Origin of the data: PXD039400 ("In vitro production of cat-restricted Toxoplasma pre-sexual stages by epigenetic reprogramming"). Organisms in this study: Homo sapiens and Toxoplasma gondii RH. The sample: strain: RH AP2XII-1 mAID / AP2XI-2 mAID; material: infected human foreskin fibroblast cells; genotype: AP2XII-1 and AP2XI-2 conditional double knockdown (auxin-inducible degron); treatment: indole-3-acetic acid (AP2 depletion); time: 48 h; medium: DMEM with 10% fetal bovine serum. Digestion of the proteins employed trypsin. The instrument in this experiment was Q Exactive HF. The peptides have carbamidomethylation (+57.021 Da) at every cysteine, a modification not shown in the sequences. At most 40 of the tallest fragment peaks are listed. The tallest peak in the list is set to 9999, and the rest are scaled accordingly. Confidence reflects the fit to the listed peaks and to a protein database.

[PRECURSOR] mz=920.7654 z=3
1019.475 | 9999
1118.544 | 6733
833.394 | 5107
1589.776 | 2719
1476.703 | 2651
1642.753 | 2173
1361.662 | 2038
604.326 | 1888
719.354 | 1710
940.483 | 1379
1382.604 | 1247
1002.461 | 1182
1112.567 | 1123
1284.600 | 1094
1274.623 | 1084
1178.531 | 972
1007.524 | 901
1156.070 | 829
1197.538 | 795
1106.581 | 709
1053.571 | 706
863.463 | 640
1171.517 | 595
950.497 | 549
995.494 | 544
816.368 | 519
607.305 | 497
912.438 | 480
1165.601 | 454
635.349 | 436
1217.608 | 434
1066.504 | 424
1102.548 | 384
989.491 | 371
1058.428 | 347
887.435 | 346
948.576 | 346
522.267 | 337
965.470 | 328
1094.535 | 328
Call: DSSCSPISSHILDSGVVWNDANLMR
Probability: 99%
Calculated monoisotopic mass: 2759.2643 Da
Precursor error: +3.6 ppm
Protein: Cytochrome c, putative (BN1205_025980, B9PHT2)
Residues: 83-107
Organism: Toxoplasma gondii
Neutral mass: 2759.274 Da
Peak annotations: 522.267 int(PISSH); 604.326 y_5; 635.349 int(PISSHI); 719.354 y_6; 816.368 y_7-NH3; 833.394 y_7; 1002.461 y_8-NH3; 1019.475 y_8; 1058.428 b_10; 1112.567 y_20^2; 1118.544 y_9; 1156.070 y_21^2; 1171.517 b_11; 1217.608 y_10; 1274.623 y_11; 1284.600 b_12; 1361.662 y_12; 1476.703 y_13; 1589.776 y_14; 1642.753 b_16